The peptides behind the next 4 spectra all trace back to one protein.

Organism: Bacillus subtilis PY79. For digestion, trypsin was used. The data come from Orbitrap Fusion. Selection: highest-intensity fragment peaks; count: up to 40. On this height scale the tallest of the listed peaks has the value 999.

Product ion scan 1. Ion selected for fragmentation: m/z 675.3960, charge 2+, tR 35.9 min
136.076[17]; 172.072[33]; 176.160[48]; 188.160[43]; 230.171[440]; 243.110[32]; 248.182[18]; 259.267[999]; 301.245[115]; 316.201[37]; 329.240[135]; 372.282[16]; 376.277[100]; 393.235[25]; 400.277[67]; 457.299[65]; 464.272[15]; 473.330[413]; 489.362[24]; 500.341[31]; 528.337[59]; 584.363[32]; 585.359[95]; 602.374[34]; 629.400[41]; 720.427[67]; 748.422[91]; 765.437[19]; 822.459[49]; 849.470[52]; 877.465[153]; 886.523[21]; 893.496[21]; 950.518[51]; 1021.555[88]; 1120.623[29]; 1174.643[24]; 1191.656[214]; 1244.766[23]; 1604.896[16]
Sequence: (tmt)-VAGAGYEPK(tmt)
Estimated confidence: 0.99
Ion assignments: imm Y = 136.076, intact tag = 230.171, a1 = 301.245, b1 = 329.240, a2 = 372.282, y1 = 376.277, b2 = 400.277, b3 = 457.299, y2 = 473.330, a4 = 500.341, b4 = 528.337, y3-H2O = 584.363, b5 = 585.359, y3 = 602.374, a6 = 720.427, b6 = 748.422, y4 = 765.437, y5 = 822.459, a7 = 849.470, b7 = 877.465, y6 = 893.496, y7 = 950.518, y8 = 1021.555

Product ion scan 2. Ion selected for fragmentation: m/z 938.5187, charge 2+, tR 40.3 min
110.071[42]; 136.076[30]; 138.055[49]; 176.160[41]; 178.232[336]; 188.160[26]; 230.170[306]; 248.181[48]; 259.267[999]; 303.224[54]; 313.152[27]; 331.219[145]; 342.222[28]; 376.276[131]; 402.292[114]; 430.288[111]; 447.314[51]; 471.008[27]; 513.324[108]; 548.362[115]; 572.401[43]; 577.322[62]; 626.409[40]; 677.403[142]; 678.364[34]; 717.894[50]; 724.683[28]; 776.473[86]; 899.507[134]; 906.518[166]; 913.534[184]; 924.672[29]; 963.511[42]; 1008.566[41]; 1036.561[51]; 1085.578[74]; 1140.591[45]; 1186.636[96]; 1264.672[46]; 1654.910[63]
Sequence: (tmt)-TVM(ox)ITGDHVETAK(tmt)
Estimated confidence: 0.99
Ion assignments: imm H = 110.071, intact tag = 230.170, a1 = 303.224, b1 = 331.219, y1 = 376.276, a2 = 402.292, b2 = 430.288, y2 = 447.314, b3-CH4SO = 513.324, y3 = 548.362, b3 = 577.322, b4-CH4SO = 626.409, y4 = 677.403, y5 = 776.473, b7-CH4SO = 899.507, parent-CH4SO(2+) = 906.518, y6 = 913.534, b7 = 963.511, b8-CH4SO = 1036.561, y8 = 1085.578, y9 = 1186.636, b10-CH4SO = 1264.672

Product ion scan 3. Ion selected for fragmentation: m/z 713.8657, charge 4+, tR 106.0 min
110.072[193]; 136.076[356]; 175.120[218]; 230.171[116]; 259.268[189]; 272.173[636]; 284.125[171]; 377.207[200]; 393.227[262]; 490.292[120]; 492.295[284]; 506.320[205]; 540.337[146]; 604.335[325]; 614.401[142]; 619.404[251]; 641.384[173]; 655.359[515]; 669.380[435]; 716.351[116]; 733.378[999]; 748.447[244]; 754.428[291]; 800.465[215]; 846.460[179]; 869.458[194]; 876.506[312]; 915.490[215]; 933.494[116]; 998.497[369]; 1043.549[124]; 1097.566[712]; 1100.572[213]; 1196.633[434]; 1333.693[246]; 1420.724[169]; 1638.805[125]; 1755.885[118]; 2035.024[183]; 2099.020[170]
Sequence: (tmt)-M(ox)LNELSQEELSHVVEDVYVFAR
Estimated confidence: 0.99
Ion assignments: imm H = 110.072, imm Y = 136.076, y1 = 175.120, intact tag = 230.171, b1 = 377.207, y3 = 393.227, b2 = 490.292, y4 = 492.295, b3-CH4SO = 540.337, b3 = 604.335, y5 = 655.359, b4-CH4SO = 669.380, b4-NH3 = 716.351, b4 = 733.378, y6 = 754.428, b5 = 846.460, y7 = 869.458, b6-H2O = 915.490, b6 = 933.494, y8 = 998.497, b7-H2O = 1043.549, y9 = 1097.566, y10 = 1196.633, y11 = 1333.693, y12 = 1420.724, b12-H2O = 1638.805, b13 = 1755.885, b16-CH4SO = 2035.024, b16 = 2099.020
Probably co-isolated: (tmt)-YLIEQYGGADGELAAALR (3+), giving b2 = 506.320, y6 = 614.401, b3 = 619.404, b4 = 748.447, y8 = 800.465, b5 = 876.506, y12 = 1100.572

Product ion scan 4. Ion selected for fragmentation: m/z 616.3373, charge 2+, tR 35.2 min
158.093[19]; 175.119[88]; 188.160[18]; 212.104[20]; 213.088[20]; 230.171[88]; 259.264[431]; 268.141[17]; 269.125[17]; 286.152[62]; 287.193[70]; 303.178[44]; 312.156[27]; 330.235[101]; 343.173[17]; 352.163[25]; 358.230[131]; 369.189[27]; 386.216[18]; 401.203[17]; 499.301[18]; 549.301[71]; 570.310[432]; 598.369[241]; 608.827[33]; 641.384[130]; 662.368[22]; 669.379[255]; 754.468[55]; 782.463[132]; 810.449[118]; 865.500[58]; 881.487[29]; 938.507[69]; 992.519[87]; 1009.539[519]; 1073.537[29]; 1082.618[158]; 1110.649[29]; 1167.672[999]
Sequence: (tmt)-GAPDVLM(ox)QR
Estimated confidence: 0.99
Ion assignments: y1-NH3 = 158.093, y1 = 175.119, intact tag = 230.171, y2-NH3 = 286.152, b1 = 287.193, y2 = 303.178, int. PDV = 312.156, a2 = 330.235, b2 = 358.230, y3-CH4SO = 386.216, y4-CH4SO = 499.301, b4 = 570.310, y5-CH4SO = 598.369, a5 = 641.384, y5 = 662.368, b5 = 669.379, a6 = 754.468, b6 = 782.463, y7-CH4SO = 810.449, b7-CH4SO = 865.500, y8-CH4SO = 881.487

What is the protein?
Calcium-transporting ATPase (yloB, O34431).

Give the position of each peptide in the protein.
VAGAGYEPK (350-358), GAPDVLMQR (459-467), TVMITGDHVETAK (555-567), MLNELSQEELSHVVEDVYVFAR (587-608).

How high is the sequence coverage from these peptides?
6% of the sequence (53 out of 890 residues).